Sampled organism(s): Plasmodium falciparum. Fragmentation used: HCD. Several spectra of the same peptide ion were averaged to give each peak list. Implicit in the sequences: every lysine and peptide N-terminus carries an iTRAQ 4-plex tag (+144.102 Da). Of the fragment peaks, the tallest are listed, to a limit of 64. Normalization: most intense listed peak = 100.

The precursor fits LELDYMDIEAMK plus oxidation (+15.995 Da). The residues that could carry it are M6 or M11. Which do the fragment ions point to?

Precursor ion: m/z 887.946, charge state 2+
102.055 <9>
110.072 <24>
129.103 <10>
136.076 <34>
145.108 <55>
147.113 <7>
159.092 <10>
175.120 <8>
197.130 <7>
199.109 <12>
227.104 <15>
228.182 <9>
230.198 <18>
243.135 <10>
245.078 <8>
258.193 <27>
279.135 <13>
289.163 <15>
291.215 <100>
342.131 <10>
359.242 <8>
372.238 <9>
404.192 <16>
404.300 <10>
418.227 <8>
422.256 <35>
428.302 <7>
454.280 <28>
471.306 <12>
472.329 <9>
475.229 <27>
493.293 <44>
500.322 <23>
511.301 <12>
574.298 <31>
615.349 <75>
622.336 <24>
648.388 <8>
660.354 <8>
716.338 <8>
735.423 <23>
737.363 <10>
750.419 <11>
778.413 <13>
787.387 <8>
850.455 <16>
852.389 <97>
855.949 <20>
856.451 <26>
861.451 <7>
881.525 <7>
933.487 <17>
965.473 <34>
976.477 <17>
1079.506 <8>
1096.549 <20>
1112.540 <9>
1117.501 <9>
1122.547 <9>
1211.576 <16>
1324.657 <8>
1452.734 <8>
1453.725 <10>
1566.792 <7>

The modification is placed on M6, which gives LELDYM(+15.99)DIEAMK. Take y2 at 422.256, y3 at 493.293 and y4 at 622.336: this evidence fits M6 and not M11.

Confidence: 0.99
Peak identities:
m/z 102.055: immonium E
m/z 136.076: immonium Y
m/z 145.108: tag ion
m/z 230.198: a1
m/z 258.193: b1
m/z 291.215: y1
m/z 359.242: a2
m/z 422.256: y2
m/z 472.329: a3
m/z 493.293: y3
m/z 500.322: b3
m/z 615.349: b4
m/z 622.336: y4
m/z 735.423: y5
m/z 750.419: a5
m/z 778.413: b5
m/z 850.455: y6
m/z 855.949: precursor-64(2+)
m/z 856.451: precursor-64(2+)+i
m/z 861.451: b6-64
m/z 933.487: y7-64
m/z 976.477: b7-64
m/z 1096.549: y8-64
m/z 1211.576: y9-64
m/z 1324.657: y10-64